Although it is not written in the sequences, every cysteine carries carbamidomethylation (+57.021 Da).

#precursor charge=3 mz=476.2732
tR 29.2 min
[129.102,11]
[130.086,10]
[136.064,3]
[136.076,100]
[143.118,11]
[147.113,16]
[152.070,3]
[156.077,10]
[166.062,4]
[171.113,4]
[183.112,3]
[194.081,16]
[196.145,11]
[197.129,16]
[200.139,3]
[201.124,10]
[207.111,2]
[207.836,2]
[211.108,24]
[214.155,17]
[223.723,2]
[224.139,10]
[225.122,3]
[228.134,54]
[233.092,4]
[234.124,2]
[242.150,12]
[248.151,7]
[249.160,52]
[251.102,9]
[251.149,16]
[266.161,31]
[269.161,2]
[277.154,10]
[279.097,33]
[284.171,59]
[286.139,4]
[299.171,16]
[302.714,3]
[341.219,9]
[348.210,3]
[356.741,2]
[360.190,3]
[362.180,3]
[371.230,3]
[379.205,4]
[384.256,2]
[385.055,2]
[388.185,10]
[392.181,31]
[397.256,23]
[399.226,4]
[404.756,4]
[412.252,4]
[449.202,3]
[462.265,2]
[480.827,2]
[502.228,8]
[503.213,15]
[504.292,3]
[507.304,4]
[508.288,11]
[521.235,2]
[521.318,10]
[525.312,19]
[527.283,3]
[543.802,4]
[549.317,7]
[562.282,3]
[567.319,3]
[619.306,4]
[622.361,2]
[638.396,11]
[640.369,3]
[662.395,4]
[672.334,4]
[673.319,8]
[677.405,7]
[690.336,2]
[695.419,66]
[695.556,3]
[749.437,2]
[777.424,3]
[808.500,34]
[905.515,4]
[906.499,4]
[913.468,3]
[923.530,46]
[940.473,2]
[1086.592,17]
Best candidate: VQLYDLGLQIHK, almost certain, 99%
Modifications: none
Intensity explained: 77%
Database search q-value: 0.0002
From protein: Lipopolysaccharide-binding protein (LBP, P18428)
Explained peaks: {"y1-H2O": 129.102, "y1-NH3": 130.086, "imm. Y": 136.076, "internal LG-CO": 143.118, "y1": 147.113, "internal LG": 171.113, "a2": 200.139, "b2-NH3": 211.108, "internal QL-CO": 214.155, "b2": 228.134, "internal QL": 242.150, "internal LY-CO": 249.160, "internal YD-CO": 251.102, "internal IH": 251.149, "y2-H2O": 266.161, "internal LY": 277.154, "internal YD": 279.097, "y2": 284.171, "internal DLG": 286.139, "internal GLQ": 299.171, "b3": 341.219, "y6++": 348.210, "internal QIH": 379.205, "internal LYD": 392.181, "y3": 397.256, "internal DLGL": 399.226, "y7++": 404.756, "internal LGLQ": 412.252, "internal YDLG": 449.202, "y8++": 462.265, "y4-H2O": 507.304, "y4-NH3": 508.288, "y4": 525.312, "y9++": 543.802, "b5": 619.306, "y5": 638.396, "y6": 695.419, "y7": 808.500, "y8-H2O": 905.515, "y8-NH3": 906.499, "y8": 923.530, "y9": 1086.592}

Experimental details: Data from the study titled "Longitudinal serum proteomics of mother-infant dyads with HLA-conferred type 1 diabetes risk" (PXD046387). The sample under study is from Homo sapiens. Peptides were produced with trypsin as the protease. Tandem mass spectra were obtained on Q Exactive HF by means of HCD fragmentation.